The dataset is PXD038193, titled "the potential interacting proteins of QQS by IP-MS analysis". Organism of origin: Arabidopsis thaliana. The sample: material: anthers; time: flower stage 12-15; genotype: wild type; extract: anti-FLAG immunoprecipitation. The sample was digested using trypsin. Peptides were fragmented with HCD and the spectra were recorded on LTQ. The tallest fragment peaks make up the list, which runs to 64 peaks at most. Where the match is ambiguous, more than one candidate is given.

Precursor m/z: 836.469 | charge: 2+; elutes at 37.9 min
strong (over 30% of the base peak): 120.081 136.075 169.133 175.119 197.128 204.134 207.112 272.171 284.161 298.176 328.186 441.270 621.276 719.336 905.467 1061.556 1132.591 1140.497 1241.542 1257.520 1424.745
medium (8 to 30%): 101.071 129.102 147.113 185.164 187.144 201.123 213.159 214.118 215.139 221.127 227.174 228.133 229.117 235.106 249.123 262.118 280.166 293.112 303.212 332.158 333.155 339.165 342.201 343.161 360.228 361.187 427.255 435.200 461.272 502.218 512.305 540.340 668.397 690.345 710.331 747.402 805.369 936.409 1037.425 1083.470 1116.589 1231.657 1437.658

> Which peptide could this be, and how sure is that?
VDILVAGVGTGGTATGVGK
Estimated confidence: firm, 99%

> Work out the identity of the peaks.
| m/z | ion |
|---|---|
| 328.186 | b3 |
| 905.467 | y11 |
| 441.270 | b4 |
| 1132.591 | y14 |
| 1061.556 | y13 |
| 204.134 | y2 |
| 342.201 | internal DIL |
| 129.102 | y1-H2O |
| 228.133 | internal VAG |
| 747.402 | y9 |
| 147.113 | y1 |
| 668.397 | b7 |
| 1231.657 | y15 |
| 540.340 | b5 |
| 360.228 | y4 |
| 461.272 | y5 |
| 214.118 | internal GVG |

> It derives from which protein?
Bifunctional L-3-cyanoalanine synthase/cysteine synthase D2 (CYSD2, Q9SXS7), residues 175 to 193 (not unique: other genes encoding it, 4).

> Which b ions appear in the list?
b3, b4, b5 and b7.

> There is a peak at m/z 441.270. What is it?
m/z 441.270 is assigned as b4, that is, the first 4 residues (VDIL), charge 1+.

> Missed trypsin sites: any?
No, none.